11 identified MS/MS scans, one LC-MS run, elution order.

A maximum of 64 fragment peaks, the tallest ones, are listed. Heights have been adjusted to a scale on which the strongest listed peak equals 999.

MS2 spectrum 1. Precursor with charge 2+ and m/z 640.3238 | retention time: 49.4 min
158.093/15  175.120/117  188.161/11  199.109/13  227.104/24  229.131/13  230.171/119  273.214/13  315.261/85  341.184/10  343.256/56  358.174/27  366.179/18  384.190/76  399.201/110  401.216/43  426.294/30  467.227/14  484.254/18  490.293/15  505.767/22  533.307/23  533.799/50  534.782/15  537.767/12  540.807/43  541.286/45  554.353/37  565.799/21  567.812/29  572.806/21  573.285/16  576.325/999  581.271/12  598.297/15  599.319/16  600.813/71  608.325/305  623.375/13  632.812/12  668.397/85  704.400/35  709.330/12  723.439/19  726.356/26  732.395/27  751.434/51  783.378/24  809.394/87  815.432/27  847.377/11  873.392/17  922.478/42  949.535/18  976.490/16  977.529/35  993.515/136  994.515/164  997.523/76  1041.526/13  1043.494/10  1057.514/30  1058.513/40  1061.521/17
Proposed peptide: (+229.16)-LM(+15.99)QNM(+15.99)PER
Assignment confidence: probable
Alternatives: none in contention
Error: +5.2 ppm
Taxon: Desulfitobacterium hafniense
Fragment assignments: 175.120: y1+ +R, 401.216: y3+ +PE, 343.256: b1+ +(+229.16)-L, 490.293: b2+ +M(+15.99), 732.395: b4+ +QN, 976.490: b6+ +M(+15.99)P, 158.093: y1-NH3+, 384.190: y3-NH3+, 484.254: y4-CH4SO+, 598.297: y5-CH4SO+, 726.356: y6-CH4SO+, 873.392: y7-CH4SO+, 426.294: b2-CH4SO+, 554.353: b3-CH4SO+, 668.397: b4-CH4SO+, 815.432: b5-CH4SO+, 1041.526: b7-CH4SO+, 315.261: a1+, 704.400: a4+, 608.325: prec-CH4SO++, 230.171: tag ion

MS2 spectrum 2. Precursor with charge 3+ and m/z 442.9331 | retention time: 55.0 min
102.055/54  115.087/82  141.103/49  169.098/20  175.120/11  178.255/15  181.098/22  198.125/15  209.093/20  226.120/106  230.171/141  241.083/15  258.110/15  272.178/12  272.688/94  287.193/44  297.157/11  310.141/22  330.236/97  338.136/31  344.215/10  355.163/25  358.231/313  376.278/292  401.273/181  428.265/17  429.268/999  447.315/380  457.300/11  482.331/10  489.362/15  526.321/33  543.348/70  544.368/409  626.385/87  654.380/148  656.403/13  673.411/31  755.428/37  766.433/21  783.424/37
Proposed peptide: (+229.16)-GAAPQEPAK(+229.16)
Assignment confidence: secure
Alternatives: none in contention
Error: +4.9 ppm
Taxon: Desulfitobacterium hafniense
Fragment assignments: 376.278: y1+ +K(+229.16), 447.315: y2+ +A, 544.368: y3+ +P, 272.688: y3++, 673.411: y4+ +E, 287.193: b1+ +(+229.16)-G, 358.231: b2+ +A, 429.268: b3+ +A, 526.321: b4+ +P, 654.380: b5+ +Q, 783.424: b6+ +E, 330.236: a2+, 401.273: a3+, 626.385: a5+, 755.428: a6+, 141.103: AP-CO internal, 169.098: AP internal, 198.125: PQ-CO internal, 226.120: PQ internal, 258.110: QE internal, 297.157: APQ internal, 355.163: PQE internal, 102.055: imm. E, 230.171: tag ion

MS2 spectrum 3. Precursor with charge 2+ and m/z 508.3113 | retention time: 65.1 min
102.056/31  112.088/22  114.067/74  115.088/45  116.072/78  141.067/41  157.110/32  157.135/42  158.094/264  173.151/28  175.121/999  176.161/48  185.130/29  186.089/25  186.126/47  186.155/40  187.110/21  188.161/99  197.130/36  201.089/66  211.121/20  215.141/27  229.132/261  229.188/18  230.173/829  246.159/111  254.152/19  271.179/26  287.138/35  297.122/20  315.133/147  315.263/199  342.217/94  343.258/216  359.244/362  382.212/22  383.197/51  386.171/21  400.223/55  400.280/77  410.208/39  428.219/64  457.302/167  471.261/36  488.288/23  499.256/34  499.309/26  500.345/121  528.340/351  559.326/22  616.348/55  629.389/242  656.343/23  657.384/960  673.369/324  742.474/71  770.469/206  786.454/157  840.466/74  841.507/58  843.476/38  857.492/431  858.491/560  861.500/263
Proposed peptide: (+229.16)-LGGAEIAR
Assignment confidence: secure
Alternatives: none in contention
Error: +5.5 ppm
Taxon: Desulfitobacterium hafniense
Fragment assignments: 175.121: y1+ +R, 246.159: y2+ +A, 359.244: y3+ +I, 488.288: y4+ +E, 559.326: y5+ +A, 616.348: y6+ +G, 673.369: y7+ +G, 343.258: b1+ +(+229.16)-L, 400.280: b2+ +G, 457.302: b3+ +G, 528.340: b4+ +A, 657.384: b5+ +E, 770.469: b6+ +I, 841.507: b7+ +A, 157.110: y1-H2O+, 158.094: y1-NH3+, 229.132: y2-NH3+, 342.217: y3-NH3+, 471.261: y4-NH3+, 656.343: y7-NH3+, 315.263: a1+, 500.345: a4+, 629.389: a5+, 742.474: a6+, 499.309: prec-H2O++, 157.135: IA-CO internal, 185.130: IA internal, 186.089: GGA internal, 201.089: AE internal, 315.133: GGAE internal, 102.056: imm. E, 112.088: imm. R-NH3, 230.173: tag ion

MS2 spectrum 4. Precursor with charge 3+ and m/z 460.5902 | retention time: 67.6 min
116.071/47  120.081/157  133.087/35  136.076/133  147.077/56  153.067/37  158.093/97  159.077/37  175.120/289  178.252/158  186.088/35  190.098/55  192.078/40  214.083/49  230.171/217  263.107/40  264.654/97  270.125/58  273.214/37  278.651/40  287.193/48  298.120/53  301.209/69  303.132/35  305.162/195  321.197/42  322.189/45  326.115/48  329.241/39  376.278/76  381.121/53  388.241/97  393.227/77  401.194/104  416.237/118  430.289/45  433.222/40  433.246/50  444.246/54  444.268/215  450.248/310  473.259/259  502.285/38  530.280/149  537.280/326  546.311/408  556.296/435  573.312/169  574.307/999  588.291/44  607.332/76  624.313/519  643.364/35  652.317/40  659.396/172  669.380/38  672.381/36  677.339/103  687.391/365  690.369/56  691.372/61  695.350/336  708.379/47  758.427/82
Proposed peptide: (+229.16)-VDYTVGQNVR
Assignment confidence: probable
Alternatives: none in contention
Error: +5.8 ppm
Taxon: Desulfitobacterium hafniense
Fragment assignments: 175.120: y1+ +R, 573.312: y5+, 672.381: y6+ +V, 329.241: b1+ +(+229.16)-V, 444.268: b2+ +D, 607.332: b3+ +Y, 708.379: b4+ +T, 158.093: y1-NH3+, 690.369: b4-H2O+, 136.076: imm. Y, 230.171: tag ion

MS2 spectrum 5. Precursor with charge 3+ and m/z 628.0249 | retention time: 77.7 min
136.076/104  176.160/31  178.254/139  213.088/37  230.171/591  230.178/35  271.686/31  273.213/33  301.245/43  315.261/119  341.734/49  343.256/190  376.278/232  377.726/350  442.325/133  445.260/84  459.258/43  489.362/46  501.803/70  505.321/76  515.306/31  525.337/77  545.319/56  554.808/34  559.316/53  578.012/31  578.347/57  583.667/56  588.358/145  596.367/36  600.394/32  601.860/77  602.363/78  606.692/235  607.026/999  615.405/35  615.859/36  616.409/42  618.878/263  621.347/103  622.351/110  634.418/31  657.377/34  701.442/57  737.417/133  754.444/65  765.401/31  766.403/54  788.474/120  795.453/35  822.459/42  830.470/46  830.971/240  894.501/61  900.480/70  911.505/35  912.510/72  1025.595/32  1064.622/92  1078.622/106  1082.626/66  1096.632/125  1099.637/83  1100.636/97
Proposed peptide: (+229.16)-VGRPDYISLM(+15.99)EK(+229.16)
Assignment confidence: secure
Alternatives: none in contention
Error: +4.9 ppm
Taxon: Desulfitobacterium hafniense
Fragment assignments: 376.278: y1+ +K(+229.16), 505.321: y2+ +E, 271.686: b3++ +(+229.16)-VGR, 754.444: b5+ +PD, 377.726: b5++, 459.258: b6++ +Y, 559.316: b8++ +IS, 615.859: b9++ +L, 588.358: y3-CH4SO+, 701.442: y4-CH4SO+, 788.474: y5-CH4SO+, 1064.622: y7-CH4SO+, 525.337: b3-NH3+, 737.417: b5-NH3+, 900.480: b6-NH3+, 301.245: a1+, 606.692: prec-CH4SO+++, 622.351: prec-NH3+++, 136.076: imm. Y, 230.171: tag ion

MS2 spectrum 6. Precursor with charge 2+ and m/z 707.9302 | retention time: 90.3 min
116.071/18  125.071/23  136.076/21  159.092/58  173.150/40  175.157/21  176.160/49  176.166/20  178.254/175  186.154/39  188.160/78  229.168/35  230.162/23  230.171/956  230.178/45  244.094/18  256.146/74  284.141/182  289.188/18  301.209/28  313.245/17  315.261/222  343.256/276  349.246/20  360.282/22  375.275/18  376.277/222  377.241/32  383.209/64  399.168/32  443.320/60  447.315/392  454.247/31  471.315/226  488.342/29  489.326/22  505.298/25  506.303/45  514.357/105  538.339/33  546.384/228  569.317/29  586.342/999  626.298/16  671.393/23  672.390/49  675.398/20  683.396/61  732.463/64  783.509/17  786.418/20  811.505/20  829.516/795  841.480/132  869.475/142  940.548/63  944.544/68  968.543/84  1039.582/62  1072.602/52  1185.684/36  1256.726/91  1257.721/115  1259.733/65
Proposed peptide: (+229.16)-LQDPWVAK(+229.16)
Assignment confidence: secure
Alternatives: none in contention
Error: +5.1 ppm
Taxon: Desulfitobacterium hafniense
Fragment assignments: 376.277: y1+ +K(+229.16), 447.315: y2+ +A, 546.384: y3+ +V, 732.463: y4+ +W, 829.516: y5+ +P, 944.544: y6+ +D, 1072.602: y7+ +Q, 343.256: b1+ +(+229.16)-L, 471.315: b2+ +Q, 586.342: b3+ +D, 683.396: b4+ +P, 869.475: b5+ +W, 968.543: b6+ +V, 1039.582: b7+ +A, 569.317: b3-NH3+, 315.261: a1+, 443.320: a2+, 841.480: a5+, 940.548: a6+, 244.094: QD internal, 256.146: PW-CO internal, 284.141: PW internal, 383.209: PWV internal, 399.168: DPW internal, 454.247: PWVA internal, 159.092: imm. W, 230.171: tag ion

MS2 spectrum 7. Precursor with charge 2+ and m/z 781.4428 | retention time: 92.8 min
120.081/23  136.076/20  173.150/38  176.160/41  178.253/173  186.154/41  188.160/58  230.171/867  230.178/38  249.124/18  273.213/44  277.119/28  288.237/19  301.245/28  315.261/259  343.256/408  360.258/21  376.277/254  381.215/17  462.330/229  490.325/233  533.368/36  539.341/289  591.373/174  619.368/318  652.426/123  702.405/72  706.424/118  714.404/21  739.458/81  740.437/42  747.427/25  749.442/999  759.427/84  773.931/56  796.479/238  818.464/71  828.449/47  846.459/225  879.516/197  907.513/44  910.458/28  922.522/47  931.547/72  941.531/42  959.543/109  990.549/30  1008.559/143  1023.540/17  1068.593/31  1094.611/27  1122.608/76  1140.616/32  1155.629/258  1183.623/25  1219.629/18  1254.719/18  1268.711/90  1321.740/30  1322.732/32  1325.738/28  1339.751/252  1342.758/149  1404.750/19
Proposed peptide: (+229.16)-LFEM(+15.99)GSIYK(+229.16)
Assignment confidence: secure
Alternatives: none in contention
Error: +5.3 ppm
Taxon: Desulfitobacterium hafniense
Fragment assignments: 376.277: y1+ +K(+229.16), 539.341: y2+ +Y, 652.426: y3+ +I, 739.458: y4+ +S, 796.479: y5+ +G, 1219.629: y8+ +FEM(+15.99), 343.256: b1+ +(+229.16)-L, 490.325: b2+ +F, 619.368: b3+ +E, 910.458: b6+ +M(+15.99)GS, 1023.540: b7+ +I, 879.516: y6-CH4SO+, 1008.559: y7-CH4SO+, 1155.629: y8-CH4SO+, 702.405: b4-CH4SO+, 759.427: b5-CH4SO+, 846.459: b6-CH4SO+, 959.543: b7-CH4SO+, 1122.608: b8-CH4SO+, 315.261: a1+, 462.330: a2+, 591.373: a3+, 749.442: prec-CH4SO++, 120.081: imm. F, 136.076: imm. Y, 230.171: tag ion

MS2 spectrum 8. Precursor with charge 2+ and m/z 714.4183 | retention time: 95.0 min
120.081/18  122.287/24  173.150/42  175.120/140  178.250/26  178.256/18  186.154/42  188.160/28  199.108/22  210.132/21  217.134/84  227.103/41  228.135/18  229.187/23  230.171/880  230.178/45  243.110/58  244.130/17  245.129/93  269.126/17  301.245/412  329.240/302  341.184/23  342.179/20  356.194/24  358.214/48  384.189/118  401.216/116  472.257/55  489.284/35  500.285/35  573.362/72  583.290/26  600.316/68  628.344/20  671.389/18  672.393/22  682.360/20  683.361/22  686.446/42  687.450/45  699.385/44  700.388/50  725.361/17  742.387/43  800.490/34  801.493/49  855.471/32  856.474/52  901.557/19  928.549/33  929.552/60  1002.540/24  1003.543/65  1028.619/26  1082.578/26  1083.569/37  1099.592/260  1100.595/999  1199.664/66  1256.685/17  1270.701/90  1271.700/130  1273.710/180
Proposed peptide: (+229.16)-VPFLNQVPER
Assignment confidence: secure
Alternatives: none in contention
Error: +6.0 ppm
Taxon: Desulfitobacterium hafniense
Fragment assignments: 175.120: y1+ +R, 401.216: y3+ +PE, 500.285: y4+ +V, 628.344: y5+ +Q, 742.387: y6+ +N, 855.471: y7+ +L, 1002.540: y8+ +F, 1099.592: y9+ +P, 329.240: b1+ +(+229.16)-V, 573.362: b3+ +PF, 686.446: b4+ +L, 800.490: b5+ +N, 928.549: b6+ +Q, 384.189: y3-NH3+, 725.361: y6-NH3+, 301.245: a1+, 342.179: NQV internal, 356.194: LNQ internal, 358.214: PFL internal, 472.257: PFLN internal, 600.316: PFLNQ internal, 699.385: PFLNQV internal, 120.081: imm. F, 230.171: tag ion

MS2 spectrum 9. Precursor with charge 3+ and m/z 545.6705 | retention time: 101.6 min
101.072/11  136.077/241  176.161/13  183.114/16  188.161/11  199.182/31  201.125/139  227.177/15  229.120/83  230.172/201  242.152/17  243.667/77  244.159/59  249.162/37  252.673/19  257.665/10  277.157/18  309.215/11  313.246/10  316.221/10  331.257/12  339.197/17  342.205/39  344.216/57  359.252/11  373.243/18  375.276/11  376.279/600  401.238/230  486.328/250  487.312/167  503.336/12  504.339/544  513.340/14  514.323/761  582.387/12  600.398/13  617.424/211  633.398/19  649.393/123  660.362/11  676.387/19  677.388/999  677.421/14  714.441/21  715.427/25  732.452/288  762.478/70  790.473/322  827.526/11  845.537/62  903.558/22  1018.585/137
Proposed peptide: (+229.16)-NGIYIIDLQK(+229.16)
Assignment confidence: secure
Alternatives: none in contention
Error: +5.4 ppm
Taxon: Desulfitobacterium hafniense
Fragment assignments: 376.279: y1+ +K(+229.16), 504.339: y2+ +Q, 252.673: y2++, 617.424: y3+ +L, 309.215: y3++, 732.452: y4+ +D, 845.537: y5+ +I, 344.216: b1+ +(+229.16)-N, 401.238: b2+ +G, 514.323: b3+ +I, 677.388: b4+ +Y, 790.473: b5+ +I, 903.558: b6+ +I, 1018.585: b7+ +D, 359.252: y1-NH3+, 487.312: y2-NH3+, 244.159: y2-NH3++, 600.398: y3-NH3+, 714.441: y4-H2O+, 715.427: y4-NH3+, 827.526: y5-H2O+, 660.362: b4-NH3+, 316.221: a1+, 373.243: a2+, 486.328: a3+, 649.393: a4+, 762.478: a5+, 199.182: II-CO internal, 201.125: ID-CO internal, 227.177: II internal, 229.120: ID internal, 242.152: LQ internal, 249.162: IY-CO internal, 277.157: IY internal, 342.205: IID internal, 101.072: imm. Q, 136.077: imm. Y, 230.172: tag ion

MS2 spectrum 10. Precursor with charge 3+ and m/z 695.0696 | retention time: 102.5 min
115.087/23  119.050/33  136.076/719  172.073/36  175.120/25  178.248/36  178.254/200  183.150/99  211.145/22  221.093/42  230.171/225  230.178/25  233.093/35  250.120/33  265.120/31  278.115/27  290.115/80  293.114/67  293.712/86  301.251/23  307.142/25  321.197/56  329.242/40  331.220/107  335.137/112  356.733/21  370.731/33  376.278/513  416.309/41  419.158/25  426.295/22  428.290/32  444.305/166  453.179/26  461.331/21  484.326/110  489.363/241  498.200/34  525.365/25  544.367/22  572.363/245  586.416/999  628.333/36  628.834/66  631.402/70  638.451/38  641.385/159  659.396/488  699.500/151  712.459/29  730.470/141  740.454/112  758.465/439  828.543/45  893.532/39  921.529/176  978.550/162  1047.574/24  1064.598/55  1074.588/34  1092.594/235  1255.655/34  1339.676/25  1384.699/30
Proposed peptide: (+229.16)-TIQSVYGNYELPLK(+229.16)
Assignment confidence: secure
Alternatives: none in contention
Error: +4.9 ppm
Taxon: Desulfitobacterium hafniense
Fragment assignments: 376.278: y1+ +K(+229.16), 489.363: y2+ +L, 586.416: y3+ +P, 293.712: y3++, 699.500: y4+ +L, 828.543: y5+ +E, 331.220: b1+ +(+229.16)-T, 444.305: b2+ +I, 572.363: b3+ +Q, 659.396: b4+ +S, 758.465: b5+ +V, 921.529: b6+ +Y, 978.550: b7+ +G, 1092.594: b8+ +N, 1255.655: b9+ +Y, 1384.699: b10+ +E, 426.295: b2-H2O+, 641.385: b4-H2O+, 740.454: b5-H2O+, 1074.588: b8-H2O+, 416.309: a2+, 544.367: a3+, 631.402: a4+, 730.470: a5+, 893.532: a6+, 1064.598: a8+, 172.073: GN internal, 183.150: LP-CO internal, 211.145: LP internal, 221.093: YG internal, 250.120: NY-CO internal, 265.120: YE-CO internal, 278.115: NY internal, 293.114: YE internal, 335.137: YGN internal, 498.200: YGNY internal, 136.076: imm. Y, 230.171: tag ion

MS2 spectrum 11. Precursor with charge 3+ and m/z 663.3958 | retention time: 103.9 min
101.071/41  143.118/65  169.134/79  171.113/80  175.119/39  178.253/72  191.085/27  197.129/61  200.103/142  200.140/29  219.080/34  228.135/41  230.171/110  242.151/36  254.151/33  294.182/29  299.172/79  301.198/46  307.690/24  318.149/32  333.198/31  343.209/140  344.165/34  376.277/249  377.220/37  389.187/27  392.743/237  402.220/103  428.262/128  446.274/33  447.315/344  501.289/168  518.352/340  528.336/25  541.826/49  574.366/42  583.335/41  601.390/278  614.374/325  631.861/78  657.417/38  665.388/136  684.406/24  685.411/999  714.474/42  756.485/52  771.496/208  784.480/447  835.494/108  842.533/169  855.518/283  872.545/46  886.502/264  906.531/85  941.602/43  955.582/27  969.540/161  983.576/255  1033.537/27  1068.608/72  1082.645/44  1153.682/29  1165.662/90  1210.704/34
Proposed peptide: (+229.16)-GDVLAVAQVAGIM(+15.99)AAK(+229.16)
Assignment confidence: secure
Alternatives: none in contention
Error: +5.7 ppm
Taxon: Desulfitobacterium hafniense
Fragment assignments: 376.277: y1+ +K(+229.16), 447.315: y2+ +A, 518.352: y3+ +A, 665.388: y4+ +M(+15.99), 333.198: y4++, 835.494: y6+ +GI, 906.531: y7+ +A, 402.220: b2+ +(+229.16)-GD, 501.289: b3+ +V, 614.374: b4+ +L, 685.411: b5+ +A, 784.480: b6+ +V, 855.518: b7+ +A, 983.576: b8+ +Q, 1082.645: b9+ +V, 1153.682: b10+ +A, 1210.704: b11+ +G, 601.390: y4-CH4SO+, 301.198: y4-CH4SO++, 714.474: y5-CH4SO+, 771.496: y6-CH4SO+, 842.533: y7-CH4SO+, 941.602: y8-CH4SO+, 657.417: a5+, 756.485: a6+, 955.582: a8+, 143.118: AV-CO internal, 171.113: AV internal, 191.085: M(+15.99)A-CO internal, 200.103: AQ internal, 200.140: QV-CO internal, 219.080: M(+15.99)A internal, 228.135: QV internal, 242.151: AVA internal, 299.172: VAQ internal, 318.149: GIM(+15.99) internal, 389.187: AGIM(+15.99) internal, 101.071: imm. Q, 230.171: tag ion

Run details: Species: Desulfitobacterium hafniense DCB-2. Conditions of this sample: strain: DCB-2; material: cells; extract: OFF-Gel peptide fraction; fraction: 06. Protease: trypsin. The mass spectrometer used was Orbitrap Fusion Lumos, with HCD as the fragmentation method.